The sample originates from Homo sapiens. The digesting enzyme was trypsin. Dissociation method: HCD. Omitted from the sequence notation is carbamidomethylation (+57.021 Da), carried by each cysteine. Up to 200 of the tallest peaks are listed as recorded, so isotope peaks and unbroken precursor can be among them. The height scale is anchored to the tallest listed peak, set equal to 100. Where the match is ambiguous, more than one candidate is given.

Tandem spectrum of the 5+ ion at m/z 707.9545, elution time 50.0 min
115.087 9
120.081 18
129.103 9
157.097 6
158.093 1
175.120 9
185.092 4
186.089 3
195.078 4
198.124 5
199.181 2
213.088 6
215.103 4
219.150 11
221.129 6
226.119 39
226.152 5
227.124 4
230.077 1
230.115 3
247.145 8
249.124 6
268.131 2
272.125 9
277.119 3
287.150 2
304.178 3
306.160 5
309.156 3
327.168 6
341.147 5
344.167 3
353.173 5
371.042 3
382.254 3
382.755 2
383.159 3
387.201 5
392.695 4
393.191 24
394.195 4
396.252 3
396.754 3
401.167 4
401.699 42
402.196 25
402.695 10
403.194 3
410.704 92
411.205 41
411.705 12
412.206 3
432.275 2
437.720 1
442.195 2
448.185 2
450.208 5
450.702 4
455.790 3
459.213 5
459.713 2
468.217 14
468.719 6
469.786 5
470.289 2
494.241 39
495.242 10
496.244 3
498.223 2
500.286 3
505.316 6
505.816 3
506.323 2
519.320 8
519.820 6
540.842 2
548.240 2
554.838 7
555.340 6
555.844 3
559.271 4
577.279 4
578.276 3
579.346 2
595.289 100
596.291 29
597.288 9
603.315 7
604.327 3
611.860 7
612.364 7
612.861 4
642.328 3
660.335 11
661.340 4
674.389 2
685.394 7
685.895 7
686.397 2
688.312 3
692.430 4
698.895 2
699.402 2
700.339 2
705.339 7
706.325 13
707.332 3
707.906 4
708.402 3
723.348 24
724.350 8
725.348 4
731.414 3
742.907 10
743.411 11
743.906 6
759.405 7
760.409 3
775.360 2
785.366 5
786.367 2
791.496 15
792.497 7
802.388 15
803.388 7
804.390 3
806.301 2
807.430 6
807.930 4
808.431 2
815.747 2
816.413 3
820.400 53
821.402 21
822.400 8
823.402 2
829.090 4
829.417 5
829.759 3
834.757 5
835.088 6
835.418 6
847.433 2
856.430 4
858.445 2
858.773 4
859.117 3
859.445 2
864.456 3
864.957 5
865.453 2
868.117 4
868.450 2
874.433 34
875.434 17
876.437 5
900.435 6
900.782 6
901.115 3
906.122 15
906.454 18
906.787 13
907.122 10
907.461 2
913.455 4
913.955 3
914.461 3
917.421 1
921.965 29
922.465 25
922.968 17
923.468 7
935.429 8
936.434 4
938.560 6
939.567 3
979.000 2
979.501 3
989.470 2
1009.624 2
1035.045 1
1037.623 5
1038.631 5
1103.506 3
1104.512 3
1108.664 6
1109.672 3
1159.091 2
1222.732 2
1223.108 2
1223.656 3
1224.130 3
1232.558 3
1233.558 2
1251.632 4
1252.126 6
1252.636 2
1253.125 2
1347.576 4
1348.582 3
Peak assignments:
| m/z | ion |
|---|---|
| 175.12 | y1 +R |
| 306.16 | y2 +M |
| 393.19 | y3 +S |
| 494.24 | y4 +T |
| 595.29 | y5 +T |
| 723.35 | y6 +Q |
| 820.40 | y7 +P |
| 410.70 | y7(2+) |
| 935.43 | y8 +D |
| 468.22 | y8(2+) |
| 304.18 | b2 +FR |
| 432.28 | b3 +K |
| 579.35 | b4 +F |
| 692.43 | b5 +L |
| 791.50 | b6 +V |
| 396.25 | b6(2+) |
| 938.56 | b7 +F |
| 469.79 | b7(2+) |
| 1037.62 | b8 +V |
| 519.32 | b8(2+) |
| 1108.66 | b9 +A |
| 554.84 | b9(2+) |
| 611.86 | b10(2+) +N |
| 685.39 | b11(2+) +F |
| 742.91 | b12(2+) +D |
| 807.43 | b13(2+) +E |
| 864.46 | b14(2+) +N |
| 921.97 | b15(2+) +D |
| 1223.11 | b20(2+) |
| 815.75 | b20(3+) |
| 1251.63 | b21(2+) +G |
| 834.76 | b21(3+) |
| 906.12 | b23(3+) +VD |
| 158.09 | y1-NH3 |
| 577.28 | y5-H2O |
| 705.34 | y6-H2O |
| 706.33 | y6-NH3 |
| 353.17 | y6-H2O(2+) |
| 802.39 | y7-H2O |
| 401.70 | y7-H2O(2+) |
| 917.42 | y8-H2O |
| 459.21 | y8-H2O(2+) |
| 287.15 | b2-NH3 |
| 913.46 | b15-NH3(2+) |
| 129.10 | int. GV-CO |
| 157.10 | int. GV |
| 185.09 | int. DP-CO |
| 186.09 | int. AN |
| 198.12 | int. PQ-CO |
| 213.09 | int. DP |
| 215.10 | int. VD |
| 219.15 | int. VF-CO |
| 221.13 | int. TF-CO |
| 226.12 | int. PQ |
| 230.08 | int. ND |
| 230.12 | int. QT |
| 247.15 | int. VF |
| 249.12 | int. TF |
| 272.13 | int. GVD |
| 277.12 | int. FE |
| 309.16 | int. PQT-H2O |
| 327.17 | int. PQT |
| 341.15 | int. DPQ |
| 401.17 | int. EGVD |
| 442.20 | int. DPQT |
| 448.19 | int. ANFD |
| 603.32 | int. PKTFE |
| 660.34 | int. PKTFEG |
| 120.08 | imm. F |
| 227.12 | int. PQ 13C |
| 394.20 | y3 13C |
| 396.75 | b6(2+) 13C |
| 411.21 | y7(2+) 13C |
| 411.71 | y7(2+) 13C2 |
| 412.21 | y7(2+) 13C3 |
| 459.71 | y8-H2O(2+) 13C |
| 468.72 | y8(2+) 13C |
| 470.29 | b7(2+) 13C |
| 495.24 | y4 13C |
| 496.24 | y4 13C2 |
| 519.82 | b8(2+) 13C |
| 555.34 | b9(2+) 13C |
| 555.84 | b9(2+) 13C2 |
| 596.29 | y5 13C |
| 612.36 | b10(2+) 13C |
| 612.86 | b10(2+) 13C2 |
| 661.34 | int. PKTFEG 13C |
| 685.90 | b11(2+) 13C |
| 686.40 | b11(2+) 13C2 |
| 707.33 | y6-NH3 13C |
| 724.35 | y6 13C |
| 725.35 | y6 13C2 |
| 743.41 | b12(2+) 13C |
| 743.91 | b12(2+) 13C2 |
| 792.50 | b6 13C |
| 803.39 | y7-H2O 13C |
| 804.39 | y7-H2O 13C2 |
| 807.93 | b13(2+) 13C |
| 808.43 | b13(2+) 13C2 |
| 821.40 | y7 13C |
| 822.40 | y7 13C2 |
| 823.40 | y7 13C3 |
| 835.09 | b21(3+) 13C |
| 835.42 | b21(3+) 13C2 |
| 864.96 | b14(2+) 13C |
| 865.45 | b14(2+) 13C2 |
| 906.45 | b23(3+) 13C |
| 906.79 | b23(3+) 13C2 |
| 907.12 | b23(3+) 13C3 |
| 913.96 | b15-NH3(2+) 13C |
| 914.46 | b15-NH3(2+) 13C2 |
| 922.47 | b15(2+) 13C |
| 922.97 | b15(2+) 13C2 |
| 923.47 | b15(2+) 13C3 |
| 936.43 | y8 13C |
| 939.57 | b7 13C |
| 1038.63 | b8 13C |
| 1109.67 | b9 13C |
| 1252.13 | b21(2+) 13C |
| 1252.64 | b21(2+) 13C2 |
Peptide call: FRKFLVFVANFDENDPKTFEGVDPQTTSMR 99%
Chemical formula: C160H239N41O48S
Calculated monoisotopic mass: 3534.7242 Da
Precursor mass error: +3.4 ppm
Bond coverage: 24 of 29
Measured neutral mass: 3534.736 Da
Residues whose order the peaks leave open: F1-R2, P16-E20